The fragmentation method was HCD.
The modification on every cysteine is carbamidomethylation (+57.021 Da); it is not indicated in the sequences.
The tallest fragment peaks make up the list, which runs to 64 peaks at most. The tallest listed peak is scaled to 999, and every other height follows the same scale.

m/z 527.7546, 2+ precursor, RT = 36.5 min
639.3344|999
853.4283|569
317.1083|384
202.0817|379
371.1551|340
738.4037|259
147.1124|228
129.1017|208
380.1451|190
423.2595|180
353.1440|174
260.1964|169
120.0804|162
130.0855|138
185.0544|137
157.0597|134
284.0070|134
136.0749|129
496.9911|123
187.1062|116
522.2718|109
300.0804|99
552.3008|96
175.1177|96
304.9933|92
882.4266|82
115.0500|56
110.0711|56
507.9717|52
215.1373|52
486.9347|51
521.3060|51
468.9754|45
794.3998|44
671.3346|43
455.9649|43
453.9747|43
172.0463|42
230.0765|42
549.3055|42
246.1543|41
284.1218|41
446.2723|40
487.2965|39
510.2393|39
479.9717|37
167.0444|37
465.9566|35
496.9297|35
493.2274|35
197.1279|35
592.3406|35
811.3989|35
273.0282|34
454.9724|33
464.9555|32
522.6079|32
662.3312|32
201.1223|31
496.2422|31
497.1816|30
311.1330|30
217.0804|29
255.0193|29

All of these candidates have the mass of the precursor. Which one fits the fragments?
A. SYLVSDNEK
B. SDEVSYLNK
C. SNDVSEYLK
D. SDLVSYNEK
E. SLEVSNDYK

Candidate C. Matched ions (b and y): 1 for A, 1 for B, 9 for C, 1 for D and 2 for E.

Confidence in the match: 99%
Interpreted peaks:
y5 639.3344
y7 853.4283
b3 317.1083
b2 202.0817
y6 738.4037
y1 147.1124
y1-H2O 129.1017
internal-SEY 380.1451
y3 423.2595
y2 260.1964
y1-NH3 130.0855
b2-NH3 185.0544
Y immonium 136.0749
internal-VS 187.1062
b3-NH3 300.0804
y4 552.3008
internal-ND 230.0765
internal-SEYL 493.2274
internal-SE 217.0804